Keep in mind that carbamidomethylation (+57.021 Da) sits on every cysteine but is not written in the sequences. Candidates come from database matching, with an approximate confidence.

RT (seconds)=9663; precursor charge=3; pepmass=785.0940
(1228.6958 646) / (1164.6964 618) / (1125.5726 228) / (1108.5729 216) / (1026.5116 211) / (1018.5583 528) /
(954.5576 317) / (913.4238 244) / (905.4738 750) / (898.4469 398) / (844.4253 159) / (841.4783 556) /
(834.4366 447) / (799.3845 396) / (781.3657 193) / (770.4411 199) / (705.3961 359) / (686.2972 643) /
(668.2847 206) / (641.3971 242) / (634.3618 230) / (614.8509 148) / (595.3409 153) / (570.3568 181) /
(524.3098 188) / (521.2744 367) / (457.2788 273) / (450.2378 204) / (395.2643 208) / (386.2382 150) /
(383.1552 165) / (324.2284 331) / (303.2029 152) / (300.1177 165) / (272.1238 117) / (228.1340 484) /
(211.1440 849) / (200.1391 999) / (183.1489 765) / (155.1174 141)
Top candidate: NLPDSTLGDLVPLIAEALAM(ox)GVK
Est. probability: 0.99
PTMs: oxidation on M20 | Theoretical neutral mass: 2352.2610 Da | Matched intensity: 83% | Measured neutral mass: 2352.260 Da | Specificity: one end was not made by the enzyme
Peak annotations: 200.1391 a2 | 211.1440 internal LP | 183.1489 internal LP-CO | 905.4738 y9 | 1228.6958 y12 | 1164.6964 y12-CH4SO | 841.4783 y9-CH4SO | 1018.5583 y10 | 228.1340 b2 | 834.4366 y8 | 521.2744 y5 | 705.3961 y7 | 324.2284 internal PLI | 954.5576 y10-CH4SO | 457.2788 y5-CH4SO | 913.4238 b9 | 641.3971 y7-CH4SO | 634.3618 y6 | 1125.5726 b11 | 1026.5116 b10 | 395.2643 internal PLIA | 450.2378 y4 | 770.4411 y8-CH4SO | 781.3657 b8-NH3 | 524.3098 internal PLIAE | 570.3568 y6-CH4SO | 300.1177 internal PDS | 595.3409 internal PLIAEA | 303.2029 y3 | 386.2382 y4-CH4SO | 614.8509 y12++ | 272.1238 internal AEA

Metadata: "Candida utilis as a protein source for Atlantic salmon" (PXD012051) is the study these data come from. The sample was sourced from Salmo salar. Recorded for this sample: material: blood plasma. Proteins were digested with trypsin. The instrument in this experiment was Q Exactive.